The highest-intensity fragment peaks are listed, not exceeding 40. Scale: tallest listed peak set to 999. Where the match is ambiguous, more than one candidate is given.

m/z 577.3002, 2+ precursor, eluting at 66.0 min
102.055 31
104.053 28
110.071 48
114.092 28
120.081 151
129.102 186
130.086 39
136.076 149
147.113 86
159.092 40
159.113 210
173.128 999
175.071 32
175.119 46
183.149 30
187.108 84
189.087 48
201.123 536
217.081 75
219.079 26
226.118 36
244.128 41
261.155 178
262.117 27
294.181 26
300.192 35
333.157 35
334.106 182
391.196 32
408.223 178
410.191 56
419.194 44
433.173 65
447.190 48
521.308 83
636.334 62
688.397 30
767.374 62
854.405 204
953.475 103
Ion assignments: {"a2": 173.128, "b2": 201.123, "internal VS-CO": 159.113, "y7": 854.405, "y1-H2O": 129.102, "internal SMD": 334.106, "y2": 261.155, "y3": 408.223, "Imm-F": 120.081, "y8": 953.475, "y1": 147.113, "internal VS": 187.108, "y4": 521.308, "internal VSMD": 433.173, "y5": 636.334, "y6": 767.374, "internal SMDI": 447.190, "y7-NH3++": 419.194, "y2-NH3": 244.128, "y1-NH3": 130.086, "b3": 300.192, "y3-NH3": 391.196, "Imm-M": 104.053, "internal FN": 262.117, "internal SM": 219.079}
Candidate peptides:
  SLVSMDIFNK, 0.99
Modifications: none; Chemical formula: C51H84N12O16S; Calculated monoisotopic mass: 1152.5849 Da; Mass error: +0.8 ppm; Explained intensity: 84%; Backbone bonds with an ion: 8 of 9; Protein match: FACT complex subunit spt16 (dre4, Q8IRG6); Residues: 188-197; Protein's organism: Drosophila melanogaster; Measured neutral mass: 1152.586 Da; Peptide ends: one end was not made by the enzyme; Order taken from the database: S1-L2

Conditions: The specimen is from Drosophila melanogaster. Enzyme used for proteolysis: trypsin. Tandem mass spectra were obtained on Q Exactive by means of HCD fragmentation.